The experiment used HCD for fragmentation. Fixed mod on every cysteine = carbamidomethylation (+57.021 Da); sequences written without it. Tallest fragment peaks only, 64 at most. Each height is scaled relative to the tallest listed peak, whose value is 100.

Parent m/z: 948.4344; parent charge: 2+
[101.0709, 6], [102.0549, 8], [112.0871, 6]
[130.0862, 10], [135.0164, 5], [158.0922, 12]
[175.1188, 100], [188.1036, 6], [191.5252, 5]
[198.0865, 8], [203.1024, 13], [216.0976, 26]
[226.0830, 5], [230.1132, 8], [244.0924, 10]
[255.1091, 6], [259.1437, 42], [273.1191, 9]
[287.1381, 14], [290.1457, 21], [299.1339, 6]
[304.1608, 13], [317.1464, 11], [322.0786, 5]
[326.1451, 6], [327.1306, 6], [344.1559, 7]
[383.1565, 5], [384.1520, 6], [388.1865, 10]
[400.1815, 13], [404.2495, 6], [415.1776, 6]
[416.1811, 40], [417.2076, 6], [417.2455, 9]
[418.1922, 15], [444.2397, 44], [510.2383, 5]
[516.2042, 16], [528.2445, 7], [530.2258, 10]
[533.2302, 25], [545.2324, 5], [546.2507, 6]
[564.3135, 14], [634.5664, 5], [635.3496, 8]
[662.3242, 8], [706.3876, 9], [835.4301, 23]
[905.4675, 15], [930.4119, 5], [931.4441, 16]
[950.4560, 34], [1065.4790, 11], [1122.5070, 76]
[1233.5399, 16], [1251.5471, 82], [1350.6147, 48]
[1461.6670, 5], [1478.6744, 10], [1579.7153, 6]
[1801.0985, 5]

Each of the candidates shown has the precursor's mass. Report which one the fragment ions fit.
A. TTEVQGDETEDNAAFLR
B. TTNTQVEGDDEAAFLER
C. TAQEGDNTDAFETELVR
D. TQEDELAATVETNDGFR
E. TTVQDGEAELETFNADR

Option B: TTNTQVEGDDEAAFLER. Counting the matched b and y ions gives 2 for A, 18 for B, 1 for C, 2 for D and 3 for E.

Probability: 99%
Fragment matches: 175.1188 [y1]; 1251.5471 [y11]; 1122.5070 [y10]; 1350.6147 [y12]; 950.4560 [y8]; 216.0976 [TN internal]; 835.4301 [y7]; 1233.5399 [y11-H2O]; 418.1922 [b4]; 564.3135 [y4]; 287.1381 [y2-NH3]; 203.1024 [b2]; 304.1608 [y2]; 400.1815 [b4-H2O]; 158.0922 [y1-NH3]; 1065.4790 [y9]; 317.1464 [b3]; 1478.6744 [y13]; 706.3876 [y6]; 417.2455 [y3]; 230.1132 [TQ internal]; 102.0549 [imm. E]; 198.0865 [TN-H2O internal]; 635.3496 [y5]; 528.2445 [b5-H2O]; 344.1559 [NTQ internal]; 299.1339 [b3-H2O]; 101.0709 [imm. Q]; 188.1036 [TN-CO internal]; 112.0871 [imm. R-NH3]; 1579.7153 [y14]; 326.1451 [NTQ-H2O internal]; 546.2507 [b5]